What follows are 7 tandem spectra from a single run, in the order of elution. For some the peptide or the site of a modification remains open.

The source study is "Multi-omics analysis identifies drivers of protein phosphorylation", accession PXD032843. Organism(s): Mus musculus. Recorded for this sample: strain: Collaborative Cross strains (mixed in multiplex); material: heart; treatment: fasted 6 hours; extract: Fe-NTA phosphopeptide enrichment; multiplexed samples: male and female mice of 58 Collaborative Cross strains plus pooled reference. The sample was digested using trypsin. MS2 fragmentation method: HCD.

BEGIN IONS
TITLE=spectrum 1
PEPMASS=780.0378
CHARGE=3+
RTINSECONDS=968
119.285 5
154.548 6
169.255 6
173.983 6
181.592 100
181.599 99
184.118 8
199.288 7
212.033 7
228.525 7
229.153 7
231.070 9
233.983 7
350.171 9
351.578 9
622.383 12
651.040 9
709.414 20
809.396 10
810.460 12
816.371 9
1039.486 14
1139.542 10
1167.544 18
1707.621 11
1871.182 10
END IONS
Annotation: y4 622.38; y5 709.41; b5 809.40; y6 810.46; b7 1039.49; a8 1139.54; b8 1167.54
Best match: (+304.21)-SQSSDTEQPS(+79.97)PTSGGGK(+304.21), 90%

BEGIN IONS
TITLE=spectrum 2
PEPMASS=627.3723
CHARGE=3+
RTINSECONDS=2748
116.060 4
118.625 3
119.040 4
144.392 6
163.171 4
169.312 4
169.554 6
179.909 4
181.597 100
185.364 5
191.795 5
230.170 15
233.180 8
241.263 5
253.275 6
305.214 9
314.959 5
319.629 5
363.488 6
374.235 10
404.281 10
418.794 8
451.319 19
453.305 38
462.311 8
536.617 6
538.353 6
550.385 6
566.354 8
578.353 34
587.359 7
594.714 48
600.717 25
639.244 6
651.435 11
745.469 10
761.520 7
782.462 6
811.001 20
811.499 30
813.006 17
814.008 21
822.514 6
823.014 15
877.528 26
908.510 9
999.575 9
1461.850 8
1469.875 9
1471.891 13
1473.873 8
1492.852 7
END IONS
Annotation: cleaved tag 305.21; b1 404.28; b2²⁺ 418.79; y1 451.32; b3-H3PO4²⁺ 453.31; y2 550.39; b5-H3PO4²⁺ 566.35; p-H3PO4³⁺ 594.71; y3 651.44; y5 877.53
Best match: (+304.21)-VK(+304.21)S(+79.97)PETVK(+304.21), 99%

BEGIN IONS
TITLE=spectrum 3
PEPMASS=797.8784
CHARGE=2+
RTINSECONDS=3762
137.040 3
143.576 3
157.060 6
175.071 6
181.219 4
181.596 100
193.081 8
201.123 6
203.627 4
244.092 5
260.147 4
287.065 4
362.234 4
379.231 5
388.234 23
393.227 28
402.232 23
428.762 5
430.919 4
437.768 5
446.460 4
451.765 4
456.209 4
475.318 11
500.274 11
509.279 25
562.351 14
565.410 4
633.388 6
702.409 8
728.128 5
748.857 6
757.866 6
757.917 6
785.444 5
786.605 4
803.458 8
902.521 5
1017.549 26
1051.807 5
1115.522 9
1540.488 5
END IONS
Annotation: y2-H2O 175.07; y2 193.08; b1 362.23; b2 475.32; b3 562.35; b4 633.39; b5-H3PO4 702.41; b6-H3PO4 803.46; b7-H3PO4 902.52; b8-H3PO4 1017.55; b8 1115.52
Best match: (+304.21)-GLSAS(+79.97)TVDLSSSS, 85%; else (+304.21)-GLSAST(+79.97)VDLSSSS, 10%
The site of the modification is ambiguous.

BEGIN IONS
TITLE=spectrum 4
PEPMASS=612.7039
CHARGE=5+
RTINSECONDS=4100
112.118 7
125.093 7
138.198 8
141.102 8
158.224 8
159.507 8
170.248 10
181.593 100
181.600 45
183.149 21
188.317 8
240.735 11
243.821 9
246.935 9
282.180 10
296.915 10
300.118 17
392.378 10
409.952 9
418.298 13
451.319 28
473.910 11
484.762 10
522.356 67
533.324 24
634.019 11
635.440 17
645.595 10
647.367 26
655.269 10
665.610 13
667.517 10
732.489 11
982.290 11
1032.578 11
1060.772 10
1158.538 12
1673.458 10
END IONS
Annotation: PIA internal 282.18; PSD internal 300.12; b1 418.30; y1 451.32; y2 522.36; b2 533.32; y3 635.44; b3 647.37; y4 732.49
Best match: (+304.21)-LDNT(+79.97)PAS(+79.97)PPRSPTEPSDTPIAK(+304.21), 20%; else (+304.21)-LDNT(+79.97)PASPPRS(+79.97)PTEPSDTPIAK(+304.21), 20%; else (+304.21)-LDNTPAS(+79.97)PPRS(+79.97)PTEPSDTPIAK(+304.21), 15%; else (+304.21)-LDNT(+79.97)PASPPRSPTEPSDT(+79.97)PIAK(+304.21), 5%
The site of the modification is ambiguous.

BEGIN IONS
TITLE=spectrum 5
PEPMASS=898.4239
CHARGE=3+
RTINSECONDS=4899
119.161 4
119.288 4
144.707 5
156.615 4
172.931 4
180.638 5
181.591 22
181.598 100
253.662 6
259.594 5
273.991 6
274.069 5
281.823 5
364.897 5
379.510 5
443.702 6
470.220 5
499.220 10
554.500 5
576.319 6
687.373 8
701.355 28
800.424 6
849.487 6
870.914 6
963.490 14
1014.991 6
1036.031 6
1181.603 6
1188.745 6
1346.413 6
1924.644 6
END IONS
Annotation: b4-H3PO4 687.37; y6 701.36; y7 800.42; y8 963.49
Best match: (+304.21)-QNS(+79.97)ATESADSIEIYVPEAQTR, 25%; else (+304.21)-QNSATESADS(+79.97)IEIYVPEAQTR, 15%; else (+304.21)-QNSAT(+79.97)ESADSIEIYVPEAQTR, 10%; else (+304.21)-QNSATES(+79.97)ADSIEIYVPEAQTR, 10%
The site of the modification is ambiguous.

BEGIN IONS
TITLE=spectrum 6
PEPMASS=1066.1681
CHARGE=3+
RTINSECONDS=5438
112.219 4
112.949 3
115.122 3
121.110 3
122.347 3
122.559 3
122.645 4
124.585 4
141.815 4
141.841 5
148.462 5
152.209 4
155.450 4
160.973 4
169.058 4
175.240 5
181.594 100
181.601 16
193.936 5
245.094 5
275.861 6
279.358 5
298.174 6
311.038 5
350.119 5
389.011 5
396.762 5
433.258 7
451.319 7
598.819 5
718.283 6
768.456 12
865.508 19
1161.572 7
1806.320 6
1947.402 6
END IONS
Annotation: y5²⁺ 433.26; y1 451.32; y8²⁺ 598.82; y4 768.46; y5 865.51
Best match: (+304.21)-YAYFNGC(+57.02)SSPTAPLS(+79.97)PM(+15.99)SPPGYK(+304.21), 25%; else (+304.21)-YAYFNGC(+57.02)SS(+79.97)PTAPLSPM(+15.99)SPPGYK(+304.21), 20%; else (+304.21)-YAY(+79.97)FNGC(+57.02)SSPTAPLSPM(+15.99)SPPGYK(+304.21), 5%
The site of the modification is ambiguous.

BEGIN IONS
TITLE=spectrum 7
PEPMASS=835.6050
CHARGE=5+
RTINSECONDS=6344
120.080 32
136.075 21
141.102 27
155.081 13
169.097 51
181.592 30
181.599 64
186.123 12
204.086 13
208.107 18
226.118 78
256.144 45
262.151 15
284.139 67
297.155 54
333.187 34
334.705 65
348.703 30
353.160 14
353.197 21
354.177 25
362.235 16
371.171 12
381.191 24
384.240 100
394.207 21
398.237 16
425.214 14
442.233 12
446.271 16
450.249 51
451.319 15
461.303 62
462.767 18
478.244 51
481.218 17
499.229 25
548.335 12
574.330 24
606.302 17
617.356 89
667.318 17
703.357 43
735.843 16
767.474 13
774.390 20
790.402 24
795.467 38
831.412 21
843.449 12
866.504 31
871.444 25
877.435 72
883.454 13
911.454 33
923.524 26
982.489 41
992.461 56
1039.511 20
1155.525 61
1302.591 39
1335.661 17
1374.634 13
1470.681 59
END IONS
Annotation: immonium F 120.08; immonium Y 136.08; AGP internal 226.12; y2 262.15; PAQ internal 297.16; y3 333.19; PWS-H2O internal 353.16; GPAQ internal 354.18; b1 362.24; PWS internal 371.17; PPW internal 381.19; PAQP internal 394.21; y4 446.27; b2 461.30; PPPW internal 478.24; PWSQ internal 499.23; b3 548.34; y5 574.33; PPWPQ internal 606.30; b4-H3PO4 617.36; PAPWSQ internal 667.32; PPPWPQ internal 703.36; y13²⁺ 735.84; y7 790.40; y8 877.44; a6 883.45; b6 911.45; b7 982.49; y9 992.46; b8 1039.51; y10 1155.53; y11 1302.59; b11 1335.66; y13 1470.68
Best match: (+304.21)-GVSS(+79.97)PVAGPAQPPPWPQPAPWSQPAFYDSSEQIASR, 98%